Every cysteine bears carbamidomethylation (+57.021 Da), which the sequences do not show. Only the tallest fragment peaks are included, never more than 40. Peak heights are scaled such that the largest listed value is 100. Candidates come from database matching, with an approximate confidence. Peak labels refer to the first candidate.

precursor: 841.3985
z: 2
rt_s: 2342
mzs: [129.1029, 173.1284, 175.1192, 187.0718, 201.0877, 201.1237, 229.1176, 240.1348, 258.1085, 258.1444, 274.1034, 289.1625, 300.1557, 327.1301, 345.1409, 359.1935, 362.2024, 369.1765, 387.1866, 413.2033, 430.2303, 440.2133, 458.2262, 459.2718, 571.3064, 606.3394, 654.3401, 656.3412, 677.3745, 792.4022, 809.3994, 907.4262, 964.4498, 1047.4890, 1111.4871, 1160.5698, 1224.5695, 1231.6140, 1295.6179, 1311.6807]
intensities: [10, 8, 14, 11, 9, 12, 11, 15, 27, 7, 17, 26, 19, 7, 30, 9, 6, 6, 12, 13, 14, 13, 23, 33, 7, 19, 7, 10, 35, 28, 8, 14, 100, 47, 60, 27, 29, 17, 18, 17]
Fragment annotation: {"y1 +R": 175.1192, "y2 +N": 289.1625, "y4 +GI": 459.2718, "y5 +F": 606.3394, "y6 +A": 677.3745, "y7 +D": 792.4022, "y8 +D": 907.4262, "y9 +G": 964.4498, "y10 +M[Oxidation]": 1111.4871, "y11 +L": 1224.5695, "y12 +A": 1295.6179, "b2 +LS": 201.1237, "b3 +G": 258.1444, "b4 +E": 387.1866, "b5 +A": 458.2262, "b6 +L": 571.3064, "y10-64": 1047.4890, "y11-64": 1160.5698, "y12-64": 1231.6140, "b3-18": 240.1348, "b4-18": 369.1765, "b5-18": 440.2133, "a2": 173.1284, "a4": 359.1935, "a5": 430.2303, "precursor-64^2+": 809.3994, "int GE": 187.0718, "int EA": 201.0877, "int GEA": 258.1085, "int SGE": 274.1034, "int SGEA": 345.1409}
First choice: LSGEALM[Oxidation]GDDAFGINR 99%
Formula: C70H112N20O26S
Calculated monoisotopic mass: 1680.7777 Da
Intensity explained: 87%
Backbone bonds with an ion: 13 of 15
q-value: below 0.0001
Protein match: Uridylate kinase (pyrH, A0A095DSH7)
Residues: 12-27
Residues the ladder does not order: L1-S2, G13-I14

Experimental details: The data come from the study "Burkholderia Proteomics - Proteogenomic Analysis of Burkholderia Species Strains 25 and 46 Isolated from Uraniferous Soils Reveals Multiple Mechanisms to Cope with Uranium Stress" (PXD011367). Sample: Burkholderia sp. H5.7(2011). Sample conditions: strain: SRS-46; genome: SAMN08567954; material: cells; treatment: uranyl nitrate; dose: 1000 µM uranium; time: 1 day; medium: 4 M medium with 0.04% yeast extract. Digestion enzyme: trypsin. Measurements were performed with Q Exactive as the instrument.